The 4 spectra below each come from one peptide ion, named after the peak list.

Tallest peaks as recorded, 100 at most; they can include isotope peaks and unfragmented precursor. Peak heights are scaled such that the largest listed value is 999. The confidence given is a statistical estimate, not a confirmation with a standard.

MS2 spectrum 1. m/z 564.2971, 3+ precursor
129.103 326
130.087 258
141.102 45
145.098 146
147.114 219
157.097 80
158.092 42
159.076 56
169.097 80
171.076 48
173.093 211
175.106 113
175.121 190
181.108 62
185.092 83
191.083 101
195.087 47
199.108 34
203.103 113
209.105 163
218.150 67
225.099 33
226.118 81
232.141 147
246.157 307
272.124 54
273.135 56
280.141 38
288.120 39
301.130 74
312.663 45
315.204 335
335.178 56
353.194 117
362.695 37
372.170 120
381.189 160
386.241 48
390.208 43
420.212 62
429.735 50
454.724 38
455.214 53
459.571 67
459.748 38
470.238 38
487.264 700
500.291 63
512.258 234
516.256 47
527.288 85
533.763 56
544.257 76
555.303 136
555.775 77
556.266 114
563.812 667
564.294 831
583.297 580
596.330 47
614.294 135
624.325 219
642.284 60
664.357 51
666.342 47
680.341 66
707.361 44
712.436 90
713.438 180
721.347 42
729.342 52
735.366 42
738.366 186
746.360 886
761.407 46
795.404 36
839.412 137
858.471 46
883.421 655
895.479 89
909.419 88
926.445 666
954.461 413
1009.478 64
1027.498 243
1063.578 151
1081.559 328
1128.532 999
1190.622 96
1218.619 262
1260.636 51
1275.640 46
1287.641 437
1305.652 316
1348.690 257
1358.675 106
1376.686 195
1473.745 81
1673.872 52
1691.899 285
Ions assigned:
* 147.114 = y1
* 218.150 = y2
* 315.204 = y3
* 386.241 = y4
* 596.330 = b5
* 362.695 = b7(2+)
* 459.748 = b9(2+)
* 1081.559 = b10
* 1218.619 = b11
* 1305.652 = b12
* 1376.686 = b13
* 1473.745 = b14
* 129.103 = y1-18
* 130.087 = y1-17
* 707.361 = b7-17
* 1287.641 = b12-18
* 1358.675 = b13-18
* 680.341 = b13-17(2+)
* 1190.622 = a11
* 1348.690 = a13
Candidate sequences:
  RRPGEAGPPYHSAPAK, 0.99

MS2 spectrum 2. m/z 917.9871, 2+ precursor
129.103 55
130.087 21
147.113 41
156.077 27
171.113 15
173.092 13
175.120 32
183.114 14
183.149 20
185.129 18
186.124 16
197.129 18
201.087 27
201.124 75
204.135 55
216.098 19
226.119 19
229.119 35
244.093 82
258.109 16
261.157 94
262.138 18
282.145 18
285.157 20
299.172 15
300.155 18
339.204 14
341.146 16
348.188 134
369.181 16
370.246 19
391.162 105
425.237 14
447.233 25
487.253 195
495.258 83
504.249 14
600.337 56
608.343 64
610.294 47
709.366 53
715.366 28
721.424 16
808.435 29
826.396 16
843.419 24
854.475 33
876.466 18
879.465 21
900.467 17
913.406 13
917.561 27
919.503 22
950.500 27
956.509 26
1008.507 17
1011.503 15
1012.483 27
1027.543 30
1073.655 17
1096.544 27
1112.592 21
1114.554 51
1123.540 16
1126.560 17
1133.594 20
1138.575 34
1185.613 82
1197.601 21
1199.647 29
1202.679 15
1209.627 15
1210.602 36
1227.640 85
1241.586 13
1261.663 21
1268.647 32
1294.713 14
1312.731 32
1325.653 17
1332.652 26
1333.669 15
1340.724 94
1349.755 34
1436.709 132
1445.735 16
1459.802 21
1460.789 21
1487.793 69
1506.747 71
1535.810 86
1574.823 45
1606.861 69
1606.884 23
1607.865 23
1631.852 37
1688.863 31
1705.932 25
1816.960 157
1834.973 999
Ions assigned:
* 147.113 = y1
* 204.135 = y2
* 261.157 = y3
* 348.188 = y4
* 495.258 = y5
* 608.343 = y6
* 721.424 = y7
* 1073.655 = y10
* 1349.755 = y12
* 1606.861 = y15
* 1705.932 = y16
* 229.119 = b2
* 300.155 = b3
* 1114.554 = b10
* 1227.640 = b11
* 1340.724 = b12
* 1487.793 = b13
* 1574.823 = b14
* 1631.852 = b15
* 1688.863 = b16
* 129.103 = y1-18
* 130.087 = y1-17
* 186.124 = y2-18
* 282.145 = b3-18
* 1096.544 = b10-18
* 1209.627 = b11-18
* 1210.602 = b11-17
* 201.124 = a2
* 1199.647 = a11
* 1312.731 = a12
* 1459.802 = a13
* 1834.973 = prec
* 258.109 = internal AGE
* 1607.865 = y15+i
Candidate sequences:
  EVAGEFERPVILFSGGK, 0.99

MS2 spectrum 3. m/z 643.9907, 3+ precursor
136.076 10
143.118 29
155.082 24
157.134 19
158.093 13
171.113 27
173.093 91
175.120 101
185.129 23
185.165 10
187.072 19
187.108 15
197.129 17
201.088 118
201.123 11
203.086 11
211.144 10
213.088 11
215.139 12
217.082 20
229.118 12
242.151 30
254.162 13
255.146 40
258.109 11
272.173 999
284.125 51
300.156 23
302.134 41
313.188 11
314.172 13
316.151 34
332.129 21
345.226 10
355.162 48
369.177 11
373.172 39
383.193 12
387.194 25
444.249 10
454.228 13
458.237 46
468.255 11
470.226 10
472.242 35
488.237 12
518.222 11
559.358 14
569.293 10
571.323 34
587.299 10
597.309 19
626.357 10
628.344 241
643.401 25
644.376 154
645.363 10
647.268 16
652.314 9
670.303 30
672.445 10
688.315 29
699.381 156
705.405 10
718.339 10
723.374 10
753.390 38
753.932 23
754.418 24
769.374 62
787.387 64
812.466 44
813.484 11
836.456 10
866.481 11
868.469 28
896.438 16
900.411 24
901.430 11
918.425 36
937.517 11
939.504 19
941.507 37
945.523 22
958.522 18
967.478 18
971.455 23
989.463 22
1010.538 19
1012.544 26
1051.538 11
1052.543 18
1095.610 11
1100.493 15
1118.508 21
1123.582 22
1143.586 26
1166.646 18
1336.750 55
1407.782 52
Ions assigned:
* 175.120 = y1
* 272.173 = y2
* 458.237 = y4
* 571.323 = y5
* 628.344 = y6
* 699.381 = y7
* 812.466 = y8
* 941.507 = y9
* 1012.544 = y10
* 1143.586 = y11
* 201.088 = b2
* 302.134 = b3
* 373.172 = b4
* 472.242 = b5
* 688.315 = b7
* 787.387 = b8
* 918.425 = b9
* 989.463 = b10
* 1118.508 = b11
* 158.093 = y1-17
* 254.162 = y2-18
* 255.146 = y2-17
* 284.125 = b3-18
* 355.162 = b4-18
* 454.228 = b5-18
* 670.303 = b7-18
* 769.374 = b8-18
* 900.411 = b9-18
* 971.455 = b10-18
* 1100.493 = b11-18
* 173.093 = a2
* 444.249 = a5
* 143.118 = internal AV-28
* 157.134 = internal LA-28
* 171.113 = internal AV
* 185.129 = internal LA
* 187.072 = internal AD
* 187.108 = internal VS
* 201.123 = internal EV-28
* 203.086 = internal MA
* 213.088 = internal DP
* 217.082 = internal SE
* 229.118 = internal EV
* 242.151 = internal LAG
* 300.156 = internal LAD
* 313.188 = internal AGLA
* 314.172 = internal AEL
* 316.151 = internal VSE
* 332.129 = internal MAE
Candidate sequences:
  AETAVSEVMAELAGLADPR, 0.99

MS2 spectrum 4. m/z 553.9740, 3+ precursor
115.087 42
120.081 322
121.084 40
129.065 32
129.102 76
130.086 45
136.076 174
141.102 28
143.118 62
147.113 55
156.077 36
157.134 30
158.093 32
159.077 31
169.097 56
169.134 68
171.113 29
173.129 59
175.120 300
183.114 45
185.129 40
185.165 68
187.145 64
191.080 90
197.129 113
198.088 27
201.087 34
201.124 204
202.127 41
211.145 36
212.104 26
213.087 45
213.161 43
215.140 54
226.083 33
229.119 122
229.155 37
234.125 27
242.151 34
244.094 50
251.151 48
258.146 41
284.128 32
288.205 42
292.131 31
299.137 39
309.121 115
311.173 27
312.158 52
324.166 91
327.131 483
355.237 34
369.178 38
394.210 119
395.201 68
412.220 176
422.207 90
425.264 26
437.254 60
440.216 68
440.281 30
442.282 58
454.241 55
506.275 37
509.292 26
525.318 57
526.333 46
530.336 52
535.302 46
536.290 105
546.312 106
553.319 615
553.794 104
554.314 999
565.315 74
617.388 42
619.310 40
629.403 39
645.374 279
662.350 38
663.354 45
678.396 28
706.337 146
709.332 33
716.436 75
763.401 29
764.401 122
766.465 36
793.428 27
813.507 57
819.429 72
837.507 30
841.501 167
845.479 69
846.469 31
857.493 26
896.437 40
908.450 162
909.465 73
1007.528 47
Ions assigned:
* 147.113 = y1
* 619.310 = y6
* 706.337 = y7
* 819.429 = y8
* 546.312 = b4
* 645.374 = b5
* 841.501 = b7
* 129.102 = y1-18
* 130.086 = y1-17
* 258.146 = y2-17
* 813.507 = a7
* 120.081 = immonium F
* 121.084 = immonium F+i
Candidate sequences:
  RIEFVPVISAGSEQK, 0.90

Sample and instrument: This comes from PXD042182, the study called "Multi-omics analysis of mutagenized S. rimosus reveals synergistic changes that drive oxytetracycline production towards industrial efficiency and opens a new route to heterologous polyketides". The sample under study is from Streptomyces rimosus subsp. rimosus. The proteins had been digested by trypsin. The instrument used was Q Exactive HF. These are deconvoluted peaks, so an ion of higher charge, the precursor included, can appear at its 1+ m/z.